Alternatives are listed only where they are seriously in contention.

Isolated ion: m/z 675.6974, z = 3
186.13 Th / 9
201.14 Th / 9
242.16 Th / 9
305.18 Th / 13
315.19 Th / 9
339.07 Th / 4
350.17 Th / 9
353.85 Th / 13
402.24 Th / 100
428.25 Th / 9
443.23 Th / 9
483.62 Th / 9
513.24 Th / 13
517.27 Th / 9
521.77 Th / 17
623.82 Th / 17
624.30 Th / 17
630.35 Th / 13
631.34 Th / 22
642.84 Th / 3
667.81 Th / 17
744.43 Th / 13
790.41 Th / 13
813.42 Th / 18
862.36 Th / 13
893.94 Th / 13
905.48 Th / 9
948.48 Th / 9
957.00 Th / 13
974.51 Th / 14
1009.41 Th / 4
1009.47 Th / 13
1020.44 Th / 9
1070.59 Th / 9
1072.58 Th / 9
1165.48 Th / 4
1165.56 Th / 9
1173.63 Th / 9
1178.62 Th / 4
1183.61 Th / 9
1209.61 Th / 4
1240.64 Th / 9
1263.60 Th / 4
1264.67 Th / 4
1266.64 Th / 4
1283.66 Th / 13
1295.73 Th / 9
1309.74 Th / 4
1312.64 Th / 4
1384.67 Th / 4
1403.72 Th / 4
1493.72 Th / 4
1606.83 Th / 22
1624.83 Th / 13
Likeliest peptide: LSNEKFVHGGNVLIDPSAK (90%)
Mods: none | Chemical formula: C90H145N25O28 | Monoisotopic mass: 2024.0691 Da | Share of listed intensity explained: 30% | Backbone bonds with an ion: 6 of 18 | Order not shown by the fragments: L1-H8, G9-N11, V12-L13, S17-K19
Peak identities: {"y3+": 305.18, "y4+": 402.24, "y5+": 517.27, "y6+": 630.35, "y11+": 1070.59, "b11-H2O+": 1165.56, "b11+": 1183.61, "b12-H2O+": 1264.67, "b15-NH3+": 1606.83}

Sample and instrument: Sample details: organism: Schwanniomyces etchellsii; strain: CECT 11406; material: yeast cells. Digestion protease: trypsin. The peptides were measured on TripleTOF 6600+.